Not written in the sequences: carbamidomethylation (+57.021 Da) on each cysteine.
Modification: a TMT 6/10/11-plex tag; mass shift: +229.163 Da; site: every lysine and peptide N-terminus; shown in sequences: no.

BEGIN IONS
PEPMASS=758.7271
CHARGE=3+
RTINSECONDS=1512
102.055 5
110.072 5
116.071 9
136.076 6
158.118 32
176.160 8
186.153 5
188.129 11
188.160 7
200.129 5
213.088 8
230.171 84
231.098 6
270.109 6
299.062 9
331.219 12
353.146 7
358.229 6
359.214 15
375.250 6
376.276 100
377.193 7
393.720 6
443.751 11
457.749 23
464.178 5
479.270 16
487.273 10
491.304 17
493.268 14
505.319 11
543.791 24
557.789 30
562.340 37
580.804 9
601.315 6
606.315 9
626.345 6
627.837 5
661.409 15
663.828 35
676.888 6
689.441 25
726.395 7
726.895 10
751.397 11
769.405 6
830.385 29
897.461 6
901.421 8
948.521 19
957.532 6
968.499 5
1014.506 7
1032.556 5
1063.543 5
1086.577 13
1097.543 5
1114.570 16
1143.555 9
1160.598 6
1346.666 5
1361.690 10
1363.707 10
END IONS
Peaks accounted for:
ion	m/z
y1	376.276
whole tag	230.171
y3	562.340
b9^2	663.828
b7^2	557.789
b5^2	457.749
y7	948.521
y2	491.304
b7	1114.570
y4	661.409
b6^2	493.268
a7	1086.577
b8^2	606.315
y9^2	580.804
internal PD	213.088
internal PDG	270.109
b4^2	393.720
b4-17	769.405
b1	358.229
internal TE	231.098
y9	1160.598
b3-17	626.345
b5-17	897.461
immonium E	102.055
y8	1063.543
b7-17	1097.543
b6-17	968.499
Suggested sequence: QREE(+14.02)QAEPDGTEVADK
How sure: moderate
Alternative assignments: QRE(+14.02)EQAEPDGTEVADK (very weak)
Observed mass: 2273.159 Da

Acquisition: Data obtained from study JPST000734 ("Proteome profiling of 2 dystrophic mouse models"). The origin of the sample is Mus musculus. Recorded for this sample: strain: C57BL/6 background; material: tibialis anterior muscle; health: mixed: healthy and Duchenne muscular dystrophy models; multiplexed genotypes: wild type, mdx, mdx52 (3 mice each); fraction: IEF fraction 26. Proteolysis: trypsin. MS instrument: Q Exactive | fragmentation: HCD.